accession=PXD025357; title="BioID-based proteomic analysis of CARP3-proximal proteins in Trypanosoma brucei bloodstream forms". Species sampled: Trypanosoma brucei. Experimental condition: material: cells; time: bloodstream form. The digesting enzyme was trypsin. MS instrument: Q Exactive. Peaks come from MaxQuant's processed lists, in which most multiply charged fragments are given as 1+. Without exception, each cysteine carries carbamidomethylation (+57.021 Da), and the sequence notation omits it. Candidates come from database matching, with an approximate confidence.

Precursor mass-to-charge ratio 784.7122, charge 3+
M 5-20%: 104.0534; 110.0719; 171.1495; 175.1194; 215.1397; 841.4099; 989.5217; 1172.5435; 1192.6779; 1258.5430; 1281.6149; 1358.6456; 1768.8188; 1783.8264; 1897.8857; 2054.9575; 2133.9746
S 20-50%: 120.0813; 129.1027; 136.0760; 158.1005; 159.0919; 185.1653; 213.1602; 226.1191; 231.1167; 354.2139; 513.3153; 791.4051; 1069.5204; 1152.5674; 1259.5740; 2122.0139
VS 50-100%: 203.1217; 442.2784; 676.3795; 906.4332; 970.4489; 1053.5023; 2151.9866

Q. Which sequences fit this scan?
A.
- MVPQKPMCVEVFN[+0.9840]DYAPLGR, probability 99%

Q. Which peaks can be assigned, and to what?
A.
m/z 203.1217: a2
m/z 1053.5023: y9
m/z 442.2784: y4
m/z 906.4332: y8
m/z 676.3795: y6
m/z 791.4051: y7
m/z 2122.0139: y18
m/z 226.1191: int PQ
m/z 120.0813: immonium F
m/z 513.3153: y5
m/z 136.0760: immonium Y
m/z 231.1167: b2
m/z 1152.5674: y10
m/z 354.2139: int PQK
m/z 175.1194: y1
m/z 104.0534: immonium M
m/z 1768.8188: y15
m/z 1281.6149: y11

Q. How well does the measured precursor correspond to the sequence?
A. By calculation the m/z is 784.7110, which means an error of +1.5 ppm.

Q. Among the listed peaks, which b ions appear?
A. b2.

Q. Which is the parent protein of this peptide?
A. Elongation factor 1-alpha 1 (TEF1, P86934), residues 392 to 411; the same sequence is also encoded elsewhere (other genes: 1).

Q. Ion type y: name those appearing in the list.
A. y1, y4, y5, y6, y7, y8, y9, y10, y11, y15 and y18.